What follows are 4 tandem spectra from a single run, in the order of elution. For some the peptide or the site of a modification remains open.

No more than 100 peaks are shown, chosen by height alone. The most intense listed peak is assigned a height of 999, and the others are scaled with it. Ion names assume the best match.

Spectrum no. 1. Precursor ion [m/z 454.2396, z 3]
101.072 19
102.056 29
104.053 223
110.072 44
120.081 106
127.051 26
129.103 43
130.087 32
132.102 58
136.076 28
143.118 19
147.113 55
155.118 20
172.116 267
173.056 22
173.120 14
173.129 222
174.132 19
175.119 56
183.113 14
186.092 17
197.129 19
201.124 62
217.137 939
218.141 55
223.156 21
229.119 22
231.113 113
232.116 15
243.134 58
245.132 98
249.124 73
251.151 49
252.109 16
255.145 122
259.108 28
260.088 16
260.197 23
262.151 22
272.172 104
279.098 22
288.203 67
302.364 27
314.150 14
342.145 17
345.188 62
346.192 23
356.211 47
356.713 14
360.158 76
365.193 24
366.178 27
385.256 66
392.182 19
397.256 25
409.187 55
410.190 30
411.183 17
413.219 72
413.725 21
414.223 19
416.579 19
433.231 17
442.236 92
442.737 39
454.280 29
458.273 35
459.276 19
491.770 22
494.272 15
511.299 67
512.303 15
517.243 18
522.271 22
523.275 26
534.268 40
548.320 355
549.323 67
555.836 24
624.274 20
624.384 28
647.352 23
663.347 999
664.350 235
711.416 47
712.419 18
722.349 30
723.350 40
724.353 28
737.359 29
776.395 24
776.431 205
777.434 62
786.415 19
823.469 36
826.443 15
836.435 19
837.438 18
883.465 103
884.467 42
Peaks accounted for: 147.113: y1+, 260.197: y2+, 397.256: y3+, 511.299: y4+, 624.384: y5+, 711.416: y6+, 356.211: y6++, 826.443: y7+, 883.465: y8+, 442.236: y8++, 491.770: y9++, 129.103: y1-H2O+, 130.087: y1-NH3+, 494.272: y4-NH3+, 433.231: y8-H2O++, 259.108: b2-H2O+, 360.158: b3-H2O+, 102.056: a1+, 249.124: a2+, 110.072: immonium H, 120.081: immonium F, 356.713: y6++ isotope, 442.737: y8++ isotope, 512.303: y4+ isotope, 712.419: y6+ isotope, 884.467: y8+ isotope
Match: EFTVGDSLNHIK via the M+1 peak
Confidence in the match: high, 99%

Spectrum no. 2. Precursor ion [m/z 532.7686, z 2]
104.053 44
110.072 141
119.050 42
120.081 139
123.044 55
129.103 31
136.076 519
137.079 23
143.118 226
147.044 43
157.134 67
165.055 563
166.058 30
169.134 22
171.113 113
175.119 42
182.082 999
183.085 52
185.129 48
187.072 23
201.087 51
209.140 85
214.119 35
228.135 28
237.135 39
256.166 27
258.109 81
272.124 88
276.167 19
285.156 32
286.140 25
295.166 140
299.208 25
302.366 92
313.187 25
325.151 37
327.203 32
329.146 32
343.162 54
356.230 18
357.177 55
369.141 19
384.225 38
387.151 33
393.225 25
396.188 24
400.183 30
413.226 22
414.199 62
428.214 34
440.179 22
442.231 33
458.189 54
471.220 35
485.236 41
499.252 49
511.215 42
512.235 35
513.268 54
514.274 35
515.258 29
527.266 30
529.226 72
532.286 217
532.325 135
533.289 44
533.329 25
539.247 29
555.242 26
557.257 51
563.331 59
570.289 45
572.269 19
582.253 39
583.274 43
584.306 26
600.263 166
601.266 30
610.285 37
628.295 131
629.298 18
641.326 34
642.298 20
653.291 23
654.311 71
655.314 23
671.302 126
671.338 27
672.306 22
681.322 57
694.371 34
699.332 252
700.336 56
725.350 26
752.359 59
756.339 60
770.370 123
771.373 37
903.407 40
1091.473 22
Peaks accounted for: 182.082: y1+, 295.166: y2+, 171.113: b2+, 228.135: b3+, 357.177: b4+, 428.214: b5+, 557.257: b6+, 628.295: b7+, 699.332: b8+, 770.370: b9+, 539.247: b6-H2O+, 610.285: b7-H2O+, 681.322: b8-H2O+, 752.359: b9-H2O+, 143.118: a2+, 671.338: a8+, 157.134: AI-CO internal, 185.129: AI internal, 187.072: GE internal, 201.087: EA internal, 214.119: AAA internal, 256.166: AAI internal, 258.109: GEA internal, 272.124: AEA internal, 286.140: VGE internal, 327.203: AAAI internal, 343.162: AEAA internal, 387.151: GEAE internal, 136.076: immonium Y, 137.079: immonium Y isotope, 183.085: y1+ isotope, 629.298: b7+ isotope, 700.336: b8+ isotope, 771.373: b9+ isotope
Match: AVGEAEAAAIY
Confidence in the match: high, 99%

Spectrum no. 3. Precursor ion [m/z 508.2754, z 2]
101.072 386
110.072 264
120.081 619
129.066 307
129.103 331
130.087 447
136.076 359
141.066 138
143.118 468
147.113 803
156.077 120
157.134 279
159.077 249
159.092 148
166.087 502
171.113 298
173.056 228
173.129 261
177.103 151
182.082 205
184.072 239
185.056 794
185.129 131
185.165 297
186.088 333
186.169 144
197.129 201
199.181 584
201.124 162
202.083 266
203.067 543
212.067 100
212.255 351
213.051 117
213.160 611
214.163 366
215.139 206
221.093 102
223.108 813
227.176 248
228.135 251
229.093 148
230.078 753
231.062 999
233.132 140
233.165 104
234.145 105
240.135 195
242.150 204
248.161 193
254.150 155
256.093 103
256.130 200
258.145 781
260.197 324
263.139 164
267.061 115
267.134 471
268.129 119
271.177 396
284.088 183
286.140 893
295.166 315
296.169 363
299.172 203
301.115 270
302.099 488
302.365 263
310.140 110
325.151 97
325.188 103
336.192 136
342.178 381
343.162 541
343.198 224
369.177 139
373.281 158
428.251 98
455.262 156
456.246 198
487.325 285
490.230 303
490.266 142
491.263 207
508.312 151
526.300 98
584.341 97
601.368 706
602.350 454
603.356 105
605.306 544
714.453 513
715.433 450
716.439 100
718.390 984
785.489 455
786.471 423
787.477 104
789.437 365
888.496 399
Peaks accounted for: 147.113: y1+, 260.197: y2+, 373.281: y3+, 487.325: y4+, 602.350: y5+, 715.433: y6+, 786.471: y7+, 230.078: b2+, 301.115: b3+, 129.103: y1-H2O+, 130.087: y1-NH3+, 212.067: b2-H2O+, 213.051: b2-NH3+, 284.088: b3-NH3+, 202.083: a2+, 603.356: y5+ isotope, 716.439: y6+ isotope, 787.477: y7+ isotope
Match: NDALN(deam)NLIK
Confidence in the match: low, 50%
Other candidates: N(deam)DALNNLIK (low, 40%)
Too few site-determining ions to place the modification firmly.
Protein match: ATP synthase subunit delta (atpH, Q5ZR98)

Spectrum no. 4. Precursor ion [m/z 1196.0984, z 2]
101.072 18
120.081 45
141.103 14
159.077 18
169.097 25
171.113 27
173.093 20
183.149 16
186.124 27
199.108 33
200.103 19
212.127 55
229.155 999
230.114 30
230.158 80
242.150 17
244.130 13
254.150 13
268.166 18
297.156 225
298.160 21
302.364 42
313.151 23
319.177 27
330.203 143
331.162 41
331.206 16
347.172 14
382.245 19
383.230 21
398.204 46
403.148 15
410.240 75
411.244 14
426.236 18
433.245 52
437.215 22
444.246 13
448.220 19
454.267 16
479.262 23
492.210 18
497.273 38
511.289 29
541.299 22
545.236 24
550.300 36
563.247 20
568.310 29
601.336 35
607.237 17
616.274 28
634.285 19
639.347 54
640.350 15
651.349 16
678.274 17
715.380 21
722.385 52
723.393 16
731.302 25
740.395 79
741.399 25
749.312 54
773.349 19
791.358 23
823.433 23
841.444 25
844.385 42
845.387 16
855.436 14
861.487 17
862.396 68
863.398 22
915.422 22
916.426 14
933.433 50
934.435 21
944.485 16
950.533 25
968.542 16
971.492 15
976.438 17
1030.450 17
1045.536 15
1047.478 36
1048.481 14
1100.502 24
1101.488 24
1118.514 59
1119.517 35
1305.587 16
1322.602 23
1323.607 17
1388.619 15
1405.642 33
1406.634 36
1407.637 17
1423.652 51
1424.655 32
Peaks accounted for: 229.155: y2+, 330.203: y3+, 968.542: y10+, 200.103: b3+, 347.172: b4+, 448.220: b5+, 563.247: b6+, 634.285: b7+, 749.312: b8+, 862.396: b9+, 933.433: b10+, 1047.478: b11+, 1118.514: b12+, 1322.602: b14+, 1423.652: b15+, 383.230: y4-H2O+, 454.267: y5-H2O+, 541.299: y6-H2O+, 950.533: y10-H2O+, 545.236: b6-H2O+, 616.274: b7-H2O+, 731.302: b8-H2O+, 844.385: b9-H2O+, 915.422: b10-H2O+, 1030.450: b11-NH3+, 1100.502: b12-H2O+, 1101.488: b12-NH3+, 1305.587: b14-NH3+, 1405.642: b15-H2O+, 1406.634: b15-NH3+, 319.177: a4+, 141.103: PA-CO internal, 159.077: SA internal, 169.097: PA internal, 171.113: TP-CO internal, 173.093: AT internal, 199.108: TP internal, 230.114: SAA internal, 242.150: QI internal, 244.130: AAT internal, 297.156: PAQ internal, 331.162: SAAT internal, 398.204: TPAQ internal, 403.148: TDAD internal, 410.240: PAQI internal, 497.273: PAQIS internal, 568.310: PAQISA internal, 101.072: immonium Q, 120.081: immonium F, 230.158: y2+ isotope, 298.160: PAQ internal isotope, 331.206: y3+ isotope, 411.244: PAQI internal isotope, 845.387: b9-H2O+ isotope, 863.398: b9+ isotope, 916.426: b10-H2O+ isotope, 934.435: b10+ isotope, 1048.481: b11+ isotope, 1119.517: b12+ isotope, 1323.607: b14+ isotope, 1407.637: b15-NH3+ isotope, 1424.655: b15+ isotope
Match: AAGFTDADLANAGFTPAQISAATPL
Confidence in the match: high, 99%

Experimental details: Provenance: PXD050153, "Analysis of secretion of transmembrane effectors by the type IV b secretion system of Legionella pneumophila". The material is from Legionella pneumophila. Sucrose gradient membrane fractionation into 12 fractions, optional 8 M urea extraction, SDS-PAGE, in-gel trypsin/chymotrypsin digestion; Easy-nLC 1200 reversed phase 57 or 87 min gradient, Q Exactive HF data-dependent HCD. The protease used was trypsin. Tandem mass spectra were obtained by HCD.